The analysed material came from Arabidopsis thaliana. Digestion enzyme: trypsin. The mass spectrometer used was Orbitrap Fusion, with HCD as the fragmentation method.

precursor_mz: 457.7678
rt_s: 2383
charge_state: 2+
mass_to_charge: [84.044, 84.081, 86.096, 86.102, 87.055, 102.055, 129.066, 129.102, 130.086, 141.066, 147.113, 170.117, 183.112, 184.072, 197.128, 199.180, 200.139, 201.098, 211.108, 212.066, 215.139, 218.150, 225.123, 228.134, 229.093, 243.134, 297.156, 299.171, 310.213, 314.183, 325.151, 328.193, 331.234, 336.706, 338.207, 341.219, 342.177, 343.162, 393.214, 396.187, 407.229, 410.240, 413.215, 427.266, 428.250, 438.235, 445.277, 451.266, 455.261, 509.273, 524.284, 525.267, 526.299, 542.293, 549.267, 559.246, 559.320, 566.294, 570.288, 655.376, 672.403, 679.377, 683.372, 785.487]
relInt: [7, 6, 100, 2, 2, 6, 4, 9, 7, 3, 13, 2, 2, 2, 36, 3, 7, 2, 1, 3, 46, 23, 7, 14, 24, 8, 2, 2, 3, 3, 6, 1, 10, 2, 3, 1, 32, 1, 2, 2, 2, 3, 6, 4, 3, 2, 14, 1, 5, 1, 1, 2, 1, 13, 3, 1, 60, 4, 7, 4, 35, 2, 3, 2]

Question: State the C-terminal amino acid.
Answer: That is lysine (K).

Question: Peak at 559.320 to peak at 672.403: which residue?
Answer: Taking the difference yields 113.083, in agreement with leucine or isoleucine (L/I), residue mass 113.084.

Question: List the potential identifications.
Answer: ELINNIAK, very strong

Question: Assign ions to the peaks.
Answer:
- 84.044: immonium E-H2O
- 84.081: immonium K-NH3
- 86.096: immonium L/I
- 87.055: immonium N
- 102.055: a1
- 129.102: y1-H2O
- 130.086: y1-NH3
- 147.113: y1
- 200.139: y2-H2O
- 201.098: NN-CO internal
- 215.139: a2
- 218.150: y2
- 225.123: b2-H2O
- 228.134: IN internal
- 229.093: NN internal
- 243.134: b2
- 299.171: NIA internal
- 328.193: y6-NH3++
- 331.234: y3
- 336.706: y6++
- 338.207: b3-H2O
- 341.219: LIN internal
- 342.177: INN internal
- 413.215: NNIA internal
- 427.266: y4-H2O
- 428.250: y4-NH3
- 445.277: y4
- 455.261: LINN internal
- 542.293: y5-NH3
- 559.320: y5
- 566.294: b5-H2O
- 655.376: y6-NH3
- 672.403: y6
- 679.377: b6-H2O
- 785.487: y7

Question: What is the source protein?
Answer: ATP synthase subunit beta, chloroplastic (atpB, P19366), residues 184 to 191.

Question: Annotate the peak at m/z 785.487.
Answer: The signal at m/z 785.487 is annotated y7: the last 7 residues (LINNIAK), charge 1+.

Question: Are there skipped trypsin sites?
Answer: There are none.